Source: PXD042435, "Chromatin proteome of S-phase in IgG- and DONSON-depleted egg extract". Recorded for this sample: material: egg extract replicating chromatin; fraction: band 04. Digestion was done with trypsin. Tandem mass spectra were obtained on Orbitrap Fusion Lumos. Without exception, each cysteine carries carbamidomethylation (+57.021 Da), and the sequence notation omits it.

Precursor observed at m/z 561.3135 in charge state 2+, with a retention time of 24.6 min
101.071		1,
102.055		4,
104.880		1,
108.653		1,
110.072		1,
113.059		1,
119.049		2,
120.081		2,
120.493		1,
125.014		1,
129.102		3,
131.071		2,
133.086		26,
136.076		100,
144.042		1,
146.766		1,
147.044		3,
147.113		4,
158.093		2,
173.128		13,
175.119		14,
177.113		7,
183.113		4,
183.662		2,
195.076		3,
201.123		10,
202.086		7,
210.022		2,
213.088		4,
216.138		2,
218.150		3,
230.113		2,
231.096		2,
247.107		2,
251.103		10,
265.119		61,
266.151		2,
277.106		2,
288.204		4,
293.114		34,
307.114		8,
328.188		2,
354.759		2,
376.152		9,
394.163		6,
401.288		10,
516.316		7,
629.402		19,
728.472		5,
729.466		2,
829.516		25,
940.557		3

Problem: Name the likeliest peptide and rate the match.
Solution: YETVLDILR
Assignment confidence: 0.99

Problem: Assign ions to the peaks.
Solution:
imm. E	102.055
imm. Y	136.076
y1-NH3	158.093
int(TV-CO)	173.128
y1	175.119
int(TV-H2O)	183.113
int(TV)	201.123
int(ET-H2O)	213.088
int(ET)	231.096
a2	265.119
y2	288.204
b2	293.114
int(VLD)	328.188
b3-H2O	376.152
b3	394.163
y3	401.288
y4	516.316
y5	629.402
y6	728.472
y7	829.516
y8-H2O	940.557

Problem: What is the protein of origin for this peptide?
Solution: DNA topoisomerase 2 (top2a.L, Q6INT0), residues 1010 to 1018; number of other genes with the same peptide: 1.

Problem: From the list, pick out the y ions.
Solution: y1, y2, y3, y4, y5, y6 and y7.